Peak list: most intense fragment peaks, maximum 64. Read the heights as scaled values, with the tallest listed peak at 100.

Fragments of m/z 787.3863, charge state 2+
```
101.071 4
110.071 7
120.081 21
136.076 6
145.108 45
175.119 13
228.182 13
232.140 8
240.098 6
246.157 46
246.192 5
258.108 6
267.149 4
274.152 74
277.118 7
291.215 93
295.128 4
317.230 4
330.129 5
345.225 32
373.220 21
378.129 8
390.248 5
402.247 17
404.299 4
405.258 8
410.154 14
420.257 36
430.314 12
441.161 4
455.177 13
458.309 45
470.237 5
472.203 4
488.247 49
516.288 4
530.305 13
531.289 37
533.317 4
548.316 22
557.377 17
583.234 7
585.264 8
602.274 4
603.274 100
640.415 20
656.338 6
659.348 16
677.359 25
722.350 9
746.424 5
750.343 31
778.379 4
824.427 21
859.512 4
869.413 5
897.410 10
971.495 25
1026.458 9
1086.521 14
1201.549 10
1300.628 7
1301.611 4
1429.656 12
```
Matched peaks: 291.215 = y1+ +K(+144.10); 420.257 = y2+ +E; 548.316 = y3+ +Q; 677.359 = y4+ +E; 824.427 = y5+ +F; 971.495 = y6+ +F; 1086.521 = y7+ +D; 1201.549 = y8+ +D; 1300.628 = y9+ +V; 274.152 = b1+ +(+144.10)-E; 373.220 = b2+ +V; 488.247 = b3+ +D; 603.274 = b4+ +D; 750.343 = b5+ +F; 897.410 = b6+ +F; 1026.458 = b7+ +E; 402.247 = y2-H2O+; 530.305 = y3-H2O+; 531.289 = y3-NH3+; 659.348 = y4-H2O+; 470.237 = b3-H2O+; 585.264 = b4-H2O+; 246.157 = a1+; 345.225 = a2+; 722.350 = a5+; 869.413 = a6+; 778.379 = parent-H2O++; 240.098 = internal EQ-H2O; 258.108 = internal EQ; 277.118 = internal FE; 330.129 = internal VDD; 378.129 = internal DDF; 101.071 = Imm-Q; 120.081 = Imm-F; 145.108 = whole tag
Best match: (+144.10)-EVDDFFEQEK(+144.10)
Est. probability: 99%
Monoisotopic mass: 1572.7551 Da
Mass error: +1.8 ppm
Backbone bonds with an ion: 9 of 9
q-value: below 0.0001
Source protein: Sorting nexin-5 (Snx5, Q9D8U8)
Location: 204-213
Stretches of unproven order: none

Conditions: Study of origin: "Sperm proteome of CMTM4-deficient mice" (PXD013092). The sample under study is from Mus musculus. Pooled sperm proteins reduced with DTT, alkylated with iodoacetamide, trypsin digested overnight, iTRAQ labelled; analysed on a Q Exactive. Recorded for this sample: material: sperm; itraq mix: Cmtm4 knockout and wild type. The peptides result from digestion with trypsin. Mass spectrometer used: Q Exactive.